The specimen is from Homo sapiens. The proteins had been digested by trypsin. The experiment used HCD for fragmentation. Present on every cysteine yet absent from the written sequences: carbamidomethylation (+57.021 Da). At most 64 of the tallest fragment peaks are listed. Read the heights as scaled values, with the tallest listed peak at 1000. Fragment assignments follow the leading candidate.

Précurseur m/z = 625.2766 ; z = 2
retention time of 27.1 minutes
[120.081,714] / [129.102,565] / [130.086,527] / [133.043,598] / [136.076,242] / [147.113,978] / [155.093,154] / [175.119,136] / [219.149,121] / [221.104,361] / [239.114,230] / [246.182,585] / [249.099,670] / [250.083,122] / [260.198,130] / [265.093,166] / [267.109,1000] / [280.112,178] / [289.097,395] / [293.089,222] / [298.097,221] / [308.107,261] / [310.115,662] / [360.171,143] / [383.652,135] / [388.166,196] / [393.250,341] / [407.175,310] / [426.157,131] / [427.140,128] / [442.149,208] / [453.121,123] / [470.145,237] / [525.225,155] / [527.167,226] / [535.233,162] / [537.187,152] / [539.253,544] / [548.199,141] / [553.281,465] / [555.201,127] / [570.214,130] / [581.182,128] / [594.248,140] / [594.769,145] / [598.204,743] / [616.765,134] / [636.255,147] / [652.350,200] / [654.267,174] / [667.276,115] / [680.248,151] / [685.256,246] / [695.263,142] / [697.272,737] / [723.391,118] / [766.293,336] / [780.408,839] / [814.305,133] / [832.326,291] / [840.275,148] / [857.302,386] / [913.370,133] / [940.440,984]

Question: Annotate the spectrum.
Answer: [(120.08, "imm F"), (129.10, "y1-18"), (130.09, "y1-17"), (133.04, "imm C(cam)"), (147.11, "y1"), (246.18, "y2"), (280.11, "internal-CF-28"), (289.10, "internal-CGA"), (298.10, "internal-HC"), (308.11, "internal-CF"), (310.12, "b2"), (388.17, "internal-CGAV"), (393.25, "y3"), (407.18, "internal-VCF"), (426.16, "internal-HCGA"), (442.15, "a3"), (470.15, "b3"), (527.17, "b4"), (539.25, "y9(2+)"), (553.28, "y4"), (598.20, "b5"), (616.77, "parent-17(2+)"), (652.35, "y5"), (697.27, "b6"), (723.39, "y6"), (780.41, "y7"), (857.30, "b7"), (940.44, "y8")]

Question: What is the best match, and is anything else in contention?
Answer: (carb)-EHCGAVCFVK [99%]

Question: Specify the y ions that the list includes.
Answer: y1, y2, y3, y4, y5, y6, y7, y8 and y9.

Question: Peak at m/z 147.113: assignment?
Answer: m/z 147.113, ion y1, the last residue (K), charge 1+.